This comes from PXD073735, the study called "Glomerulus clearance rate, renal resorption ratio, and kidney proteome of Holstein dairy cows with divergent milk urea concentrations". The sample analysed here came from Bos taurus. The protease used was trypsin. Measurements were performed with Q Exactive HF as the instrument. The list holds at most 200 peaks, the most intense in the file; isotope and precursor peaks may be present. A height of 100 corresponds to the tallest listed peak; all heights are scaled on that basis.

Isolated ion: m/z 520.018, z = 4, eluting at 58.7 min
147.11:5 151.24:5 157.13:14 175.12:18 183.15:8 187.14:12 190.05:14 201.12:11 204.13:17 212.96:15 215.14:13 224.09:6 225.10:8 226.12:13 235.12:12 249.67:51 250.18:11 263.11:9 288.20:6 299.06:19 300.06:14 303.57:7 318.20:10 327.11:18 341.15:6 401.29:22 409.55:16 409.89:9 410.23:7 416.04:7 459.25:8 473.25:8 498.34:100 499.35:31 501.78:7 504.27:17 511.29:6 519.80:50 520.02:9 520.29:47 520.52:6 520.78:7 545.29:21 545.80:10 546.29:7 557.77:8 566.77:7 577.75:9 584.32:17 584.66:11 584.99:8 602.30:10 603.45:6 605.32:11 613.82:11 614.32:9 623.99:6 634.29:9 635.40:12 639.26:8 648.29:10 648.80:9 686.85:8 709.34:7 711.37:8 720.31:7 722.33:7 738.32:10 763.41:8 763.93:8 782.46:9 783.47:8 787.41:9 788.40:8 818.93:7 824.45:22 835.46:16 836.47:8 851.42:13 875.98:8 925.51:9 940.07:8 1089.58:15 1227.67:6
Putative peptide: [Acetyl]-M[Oxidation]HPQSVLHSGYFHPLLR (almost certain)
Formula: C95H141N27O24S
Monoisotopic mass: 2076.0364 Da
Explained intensity: 54%
Protein match: Delta-aminolevulinic acid dehydratase (ALAD, Q58DK5)
Taxon: Bos taurus
Order taken from the database: P3-Q4
Peak assignments: 175.12 [y(1)], 288.20 [y(2)], 401.29 [y(3)], 498.34 [y(4)], 249.67 [y(4)^2], 635.40 [y(5)], 318.20 [y(5)^2], 782.46 [y(6)], 501.78 [y(8)^2], 1089.58 [y(9)], 545.29 [y(9)^2], 613.82 [y(10)^2], 409.55 [y(10)^3], 763.41 [y(13)^2], 875.98 [y(15)^2], 584.32 [y(15)^3], 190.05 [b(1)], 327.11 [b(2)], 639.26 [b(5)], 738.32 [b(6)], 851.42 [b(7)], 566.77 [b(10)^2], 648.29 [b(11)^2], 605.32 [y(10)-NH3^2], 818.93 [y(14)-NH3^2], 263.11 [b(2)-CH4SO], 720.31 [b(6)-H2O], 787.41 [b(7)-CH4SO], 557.77 [b(10)-H2O^2], 520.02 [prec^4], 225.10 [internal HS], 226.12 [internal PQ], 235.12 [internal HP], 250.18 [y(4)^2 isotope], 409.89 [y(10)^3 isotope], 499.35 [y(4) isotope], 545.80 [y(9)^2 isotope], 546.29 [y(9)^2 2nd isotope], 614.32 [y(10)^2 isotope], 648.80 [b(11)^2 isotope]